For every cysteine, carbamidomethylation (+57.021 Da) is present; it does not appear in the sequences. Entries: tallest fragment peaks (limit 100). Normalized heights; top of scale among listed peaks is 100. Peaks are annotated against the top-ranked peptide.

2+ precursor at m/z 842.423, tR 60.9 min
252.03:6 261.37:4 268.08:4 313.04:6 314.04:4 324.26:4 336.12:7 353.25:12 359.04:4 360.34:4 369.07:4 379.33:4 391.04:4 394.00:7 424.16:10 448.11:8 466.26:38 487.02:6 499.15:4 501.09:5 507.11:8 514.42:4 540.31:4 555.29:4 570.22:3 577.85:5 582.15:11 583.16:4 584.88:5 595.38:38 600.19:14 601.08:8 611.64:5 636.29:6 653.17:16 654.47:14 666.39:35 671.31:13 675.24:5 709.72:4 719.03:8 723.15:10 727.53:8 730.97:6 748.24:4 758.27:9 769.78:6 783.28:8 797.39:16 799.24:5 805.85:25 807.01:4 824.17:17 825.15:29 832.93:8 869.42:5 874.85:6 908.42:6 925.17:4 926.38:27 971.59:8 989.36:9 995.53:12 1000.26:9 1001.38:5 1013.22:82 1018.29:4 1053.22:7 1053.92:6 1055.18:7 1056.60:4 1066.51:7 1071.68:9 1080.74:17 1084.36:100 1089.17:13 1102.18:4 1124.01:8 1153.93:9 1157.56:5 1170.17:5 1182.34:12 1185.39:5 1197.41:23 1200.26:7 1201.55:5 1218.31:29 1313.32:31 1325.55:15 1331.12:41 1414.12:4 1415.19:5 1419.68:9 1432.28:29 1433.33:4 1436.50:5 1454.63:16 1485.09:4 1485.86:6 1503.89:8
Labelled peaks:
- y2, 252.03
- y3, 353.25
- y4, 466.26
- y5, 595.38
- y6, 666.39
- y7, 797.39
- y8, 926.38
- y9, 1013.22
- y10, 1084.36
- y11, 1197.41
- y12, 1325.55
- y13, 1454.63
- b3, 359.04
- b4, 487.02
- b5, 600.19
- b6, 671.31
- b7, 758.27
- b9, 1018.29
- b10, 1089.17
- b11, 1218.31
- y3-17, 336.12
- y4-18, 448.11
- y8-18, 908.42
- y10-18, 1066.51
- b5-18, 582.15
- b6-18, 653.17
- b8-18, 869.42
- b9-18, 1000.26
- y12-18^2 or b6-17, 654.47
Leading candidate: TQEQLASEMAELTAR(+6.02) (confidence 0.99)
Elemental formula: C62[13C]6H116N20O27S
Calculated monoisotopic mass: 1682.8241 Da
Bonds covered: 12 of 14
Protein's organism: Mus musculus
Residues the ladder does not order: T1-Q2, A14-R15

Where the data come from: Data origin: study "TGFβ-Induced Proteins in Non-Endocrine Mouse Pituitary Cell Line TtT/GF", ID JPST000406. Organism(s): Mus musculus. Sample details: strain: TtT/GF; material: cultured cells; silac mix: vehicle (light) and SB431542 TGFβ receptor I inhibitor (heavy); fraction: fraction 2. The protein sample was treated with trypsin for digestion. Recorded on LTQ Orbitrap. Low-resolution MS/MS; allow 0.5 m/z on fragment masses.